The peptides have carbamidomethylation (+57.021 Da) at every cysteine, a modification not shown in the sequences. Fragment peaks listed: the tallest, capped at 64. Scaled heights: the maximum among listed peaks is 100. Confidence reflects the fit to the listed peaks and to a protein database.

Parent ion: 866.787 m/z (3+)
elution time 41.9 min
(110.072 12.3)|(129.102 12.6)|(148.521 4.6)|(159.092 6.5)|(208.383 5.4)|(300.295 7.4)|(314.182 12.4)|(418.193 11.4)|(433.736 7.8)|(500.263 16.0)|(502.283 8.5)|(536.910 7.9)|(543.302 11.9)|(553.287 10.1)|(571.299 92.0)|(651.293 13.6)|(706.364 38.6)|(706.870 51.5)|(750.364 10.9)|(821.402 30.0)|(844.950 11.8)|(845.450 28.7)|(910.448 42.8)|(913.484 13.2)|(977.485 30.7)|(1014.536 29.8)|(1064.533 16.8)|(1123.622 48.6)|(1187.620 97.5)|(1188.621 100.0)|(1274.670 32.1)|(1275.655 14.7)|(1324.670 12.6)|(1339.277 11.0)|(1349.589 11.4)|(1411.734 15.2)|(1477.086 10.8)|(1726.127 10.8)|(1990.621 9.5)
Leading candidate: KGGAWAPAGNPGPLHPLGVAVGM[+15.9949]AGSGR [90%]
PTMs: oxidation on M23; Elemental formula: C114H180N36O32S; Explained intensity: 85%; Bonds covered: 11 of 27; Precursor neutral mass: 2597.339 Da; Residues the ladder does not order: K1-A4, P7-N10, P11-G12, P13-L14, P16-L17, G18-V19, G22-R28
Fragment annotation:
(110.072 12.3) <Imm-H>|(129.102 12.6) <unknown>|(148.521 4.6) <unknown>|(159.092 6.5) <Imm-W>|(208.383 5.4) <unknown>|(300.295 7.4) <unknown>|(314.182 12.4) <b4>|(418.193 11.4) <unknown>|(433.736 7.8) <unknown>|(500.263 16.0) <b5>|(502.283 8.5) <unknown>|(536.910 7.9) <unknown>|(543.302 11.9) <a6>|(553.287 10.1) <b6-H2O>|(571.299 92.0) <b6>|(651.293 13.6) <y7>|(706.364 38.6) <b15(2+)>|(706.870 51.5) <b15(2+) M+1>|(750.364 10.9) <y8>|(821.402 30.0) <y9>|(844.950 11.8) <y18(2+)>|(845.450 28.7) <parent-CH4SO(3+)>|(910.448 42.8) <b10>|(913.484 13.2) <y11-CH4SO>|(977.485 30.7) <y11>|(1014.536 29.8) <y22(2+)>|(1064.533 16.8) <b12>|(1123.622 48.6) <y13-CH4SO>|(1187.620 97.5) <y13>|(1188.621 100.0) <y13 M+1>|(1274.670 32.1) <b14>|(1275.655 14.7) <unknown>|(1324.670 12.6) <y14>|(1339.277 11.0) <unknown>|(1349.589 11.4) <unknown>|(1411.734 15.2) <b15>|(1477.086 10.8) <unknown>|(1726.127 10.8) <unknown>|(1990.621 9.5) <unknown>

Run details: The sample is from Homo sapiens. The data were collected using HCD fragmentation.